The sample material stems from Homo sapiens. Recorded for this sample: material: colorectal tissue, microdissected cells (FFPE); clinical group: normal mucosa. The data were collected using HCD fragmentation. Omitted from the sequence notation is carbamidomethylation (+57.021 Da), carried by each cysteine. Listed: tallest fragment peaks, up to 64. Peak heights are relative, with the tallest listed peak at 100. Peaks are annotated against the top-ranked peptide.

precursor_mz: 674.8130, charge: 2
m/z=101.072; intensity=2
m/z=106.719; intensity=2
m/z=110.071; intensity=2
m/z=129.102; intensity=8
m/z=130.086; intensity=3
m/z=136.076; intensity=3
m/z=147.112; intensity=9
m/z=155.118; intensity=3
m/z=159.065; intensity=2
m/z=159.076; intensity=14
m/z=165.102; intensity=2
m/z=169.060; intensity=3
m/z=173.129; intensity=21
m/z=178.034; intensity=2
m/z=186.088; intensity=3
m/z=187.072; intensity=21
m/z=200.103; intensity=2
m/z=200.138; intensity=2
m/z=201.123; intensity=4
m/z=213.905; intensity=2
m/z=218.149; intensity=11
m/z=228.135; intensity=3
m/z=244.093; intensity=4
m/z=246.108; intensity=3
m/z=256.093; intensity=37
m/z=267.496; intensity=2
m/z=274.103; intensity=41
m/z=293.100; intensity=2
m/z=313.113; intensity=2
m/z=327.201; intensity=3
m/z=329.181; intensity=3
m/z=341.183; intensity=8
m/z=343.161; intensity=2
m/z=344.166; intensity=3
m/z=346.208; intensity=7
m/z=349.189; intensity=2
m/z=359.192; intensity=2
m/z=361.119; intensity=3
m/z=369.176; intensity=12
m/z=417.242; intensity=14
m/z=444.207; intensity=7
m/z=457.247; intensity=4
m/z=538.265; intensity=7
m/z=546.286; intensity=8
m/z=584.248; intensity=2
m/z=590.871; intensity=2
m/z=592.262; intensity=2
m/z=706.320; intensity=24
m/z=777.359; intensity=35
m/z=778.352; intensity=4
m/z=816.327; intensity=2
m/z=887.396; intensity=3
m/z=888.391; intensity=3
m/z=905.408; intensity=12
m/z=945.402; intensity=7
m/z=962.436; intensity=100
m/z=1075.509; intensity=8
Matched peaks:
ion	m/z
y1 +K	147.112
y2 +A	218.149
y3 +Q	346.208
y4 +A	417.242
y5 +E	546.286
y6 +C	706.320
y7 +A	777.359
y8 +Q	905.408
y9 +G	962.436
y10 +I	1075.509
y10²⁺	538.265
b2 +DA	187.072
b3 +S	274.103
b5 +IG	444.207
y1-H2O	129.102
y1-NH3	130.086
y2-H2O	200.138
y2-NH3	201.123
y3-NH3	329.181
y8-H2O	887.396
y8-NH3	888.391
y9-NH3	945.402
b2-H2O	169.060
b3-H2O	256.093
b4-H2O	369.176
a2	159.076
a3	246.108
internal GQ	186.088
internal QA	200.103
internal ACE	361.119
imm(Q)	101.072
ID: DASIGQACEAQAK, probability 0.99
Mods: only the fixed ones | Elemental formula: C53H89N17O22S | Theoretical neutral mass: 1347.6089 Da | Precursor mass error: +1.9 ppm | Explained intensity: 82% | Backbone bonds with an ion: 11 of 12 | Taxon: Homo sapiens